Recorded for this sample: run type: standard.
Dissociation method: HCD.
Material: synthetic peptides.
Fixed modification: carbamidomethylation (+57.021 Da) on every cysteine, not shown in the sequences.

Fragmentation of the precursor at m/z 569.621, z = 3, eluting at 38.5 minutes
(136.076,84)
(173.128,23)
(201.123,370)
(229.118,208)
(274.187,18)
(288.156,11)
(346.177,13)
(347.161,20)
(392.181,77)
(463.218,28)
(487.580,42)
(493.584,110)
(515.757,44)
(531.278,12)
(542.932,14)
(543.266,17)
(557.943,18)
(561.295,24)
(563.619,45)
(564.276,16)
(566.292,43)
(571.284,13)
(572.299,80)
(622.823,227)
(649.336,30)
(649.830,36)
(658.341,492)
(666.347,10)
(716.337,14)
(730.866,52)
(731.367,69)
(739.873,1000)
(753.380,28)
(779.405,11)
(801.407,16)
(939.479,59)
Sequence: DLYATINHNVYEVR [near certain]
Modifications: none | Molecular formula: C76H115N21O24 | Share of listed intensity explained: 90% | Residues whose order the peaks leave open: N7-H8, N9-V10, Y11-E12, V13-R14
Assignments:
(136.076,84) [imm. Y]
(173.128,23) [?]
(201.123,370) [a2]
(229.118,208) [b2]
(274.187,18) [y2]
(288.156,11) [?]
(346.177,13) [?]
(347.161,20) [?]
(392.181,77) [b3]
(463.218,28) [b4]
(487.580,42) [?]
(493.584,110) [y12+++]
(515.757,44) [y8++]
(531.278,12) [y13+++]
(542.932,14) [?]
(543.266,17) [?]
(557.943,18) [?]
(561.295,24) [?]
(563.619,45) [precursor-H2O+++]
(564.276,16) [?]
(566.292,43) [y4]
(571.284,13) [b10++]
(572.299,80) [y9++]
(622.823,227) [y10++]
(649.336,30) [y11-H2O++]
(649.830,36) [y11-NH3++]
(658.341,492) [y11++]
(666.347,10) [?]
(716.337,14) [?]
(730.866,52) [y12-H2O++]
(731.367,69) [y12-NH3++]
(739.873,1000) [y12++]
(753.380,28) [?]
(779.405,11) [y6]
(801.407,16) [?]
(939.479,59) [?]
Likely interfering peptide: SLSVSSDFLGK (2+, m/z 570.30): b3 288.156, y6 666.347, y7 753.380, y9 939.479